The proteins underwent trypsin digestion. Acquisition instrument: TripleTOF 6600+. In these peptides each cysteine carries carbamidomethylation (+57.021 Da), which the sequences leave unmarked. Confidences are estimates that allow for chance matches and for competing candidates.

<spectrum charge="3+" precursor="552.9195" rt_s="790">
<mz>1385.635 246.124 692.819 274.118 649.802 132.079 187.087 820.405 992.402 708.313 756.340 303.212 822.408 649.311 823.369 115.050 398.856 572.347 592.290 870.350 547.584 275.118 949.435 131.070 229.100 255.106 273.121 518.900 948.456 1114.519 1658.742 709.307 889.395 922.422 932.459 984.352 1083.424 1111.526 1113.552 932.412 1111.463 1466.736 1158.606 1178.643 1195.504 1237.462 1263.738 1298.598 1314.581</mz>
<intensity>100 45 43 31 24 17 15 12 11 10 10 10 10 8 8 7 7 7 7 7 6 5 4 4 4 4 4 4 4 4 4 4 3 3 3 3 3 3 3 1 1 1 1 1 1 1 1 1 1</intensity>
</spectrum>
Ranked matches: {"SWSGQYQIDCEKR": "99%"}
Mods: only the fixed ones
Elemental formula: C70H105N21O24S
Monoisotopic mass: 1655.7362 Da
Error: +0.3 ppm
Matched intensity: 26%
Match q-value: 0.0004
Measured neutral mass: 1655.737 Da
Order not shown by the fragments: S1-W2, S3-Q5, I8-D9, C10-E11, K12-R13
Fragment assignments: y(2) at 303.212; y(4) at 592.290; y(6) at 820.405; y(7) at 948.456; y(8) at 1111.526; b(2) at 274.118; b(6) at 709.307; b(8)-H2O at 932.412; a(2) at 246.124; int SGQ at 273.121